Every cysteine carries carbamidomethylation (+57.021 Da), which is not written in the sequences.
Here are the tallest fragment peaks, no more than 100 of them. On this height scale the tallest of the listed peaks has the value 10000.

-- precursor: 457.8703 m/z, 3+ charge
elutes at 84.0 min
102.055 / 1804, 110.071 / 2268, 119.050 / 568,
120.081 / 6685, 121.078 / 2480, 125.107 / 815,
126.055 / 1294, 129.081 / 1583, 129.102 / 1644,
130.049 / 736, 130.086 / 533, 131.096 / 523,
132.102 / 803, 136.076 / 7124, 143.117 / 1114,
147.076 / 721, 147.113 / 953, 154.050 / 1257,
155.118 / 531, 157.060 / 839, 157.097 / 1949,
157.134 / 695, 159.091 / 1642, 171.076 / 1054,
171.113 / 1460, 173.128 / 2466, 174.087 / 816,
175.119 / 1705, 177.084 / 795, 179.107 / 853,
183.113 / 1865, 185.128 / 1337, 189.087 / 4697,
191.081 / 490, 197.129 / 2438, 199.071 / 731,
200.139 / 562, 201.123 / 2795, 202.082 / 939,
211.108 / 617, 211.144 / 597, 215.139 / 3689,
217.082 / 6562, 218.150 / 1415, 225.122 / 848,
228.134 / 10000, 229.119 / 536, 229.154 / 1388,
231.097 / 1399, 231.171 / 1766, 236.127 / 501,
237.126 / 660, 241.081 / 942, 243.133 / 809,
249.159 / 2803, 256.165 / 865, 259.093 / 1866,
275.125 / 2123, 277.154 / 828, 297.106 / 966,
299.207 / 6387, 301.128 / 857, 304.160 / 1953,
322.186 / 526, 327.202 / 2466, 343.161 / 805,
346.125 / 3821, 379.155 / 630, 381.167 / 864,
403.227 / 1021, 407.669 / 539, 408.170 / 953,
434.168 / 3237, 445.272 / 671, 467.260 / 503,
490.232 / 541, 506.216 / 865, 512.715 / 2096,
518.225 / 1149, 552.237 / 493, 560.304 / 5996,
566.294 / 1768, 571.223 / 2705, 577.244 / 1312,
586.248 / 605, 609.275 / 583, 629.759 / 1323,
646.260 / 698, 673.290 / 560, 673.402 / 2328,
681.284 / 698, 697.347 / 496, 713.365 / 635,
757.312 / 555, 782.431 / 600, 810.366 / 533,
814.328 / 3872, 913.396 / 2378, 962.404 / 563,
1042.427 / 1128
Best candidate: LSEEVGWHHYD [near certain]
PTMs: none | Monoisotopic mass: 1370.5891 Da | Error: -0.0 ppm | Bonds covered: 9 of 10
Assignments:
ion	m/z
E immonium	102.055
H immonium	110.071
Y immonium	136.076
W immonium	159.091
a2	173.128
b2-H2O	183.113
b2	201.123
y2	297.106
SEE internal	346.125
y5²⁺	379.155
GWH internal	381.167
y6²⁺	407.669
y3	434.168
y8-H2O²⁺	512.715
GWHH internal	518.225
y4	571.223
y9-H2O²⁺	577.244
y9²⁺	586.248
y10²⁺	629.759
y5	757.312
y6	814.328
y7	913.396
y8	1042.427

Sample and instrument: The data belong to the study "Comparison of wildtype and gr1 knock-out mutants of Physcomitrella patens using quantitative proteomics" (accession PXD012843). Sample species: Physcomitrium patens. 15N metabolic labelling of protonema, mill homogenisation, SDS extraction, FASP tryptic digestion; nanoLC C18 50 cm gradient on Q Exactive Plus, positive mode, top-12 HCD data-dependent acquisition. Conditions of this sample: material: protonema; treatment: low light; mixed genotypes: wild type background (plastid roGFP2 sensor line) and gr1 knockout. The peptides result from digestion with trypsin. Fragmentation method: HCD.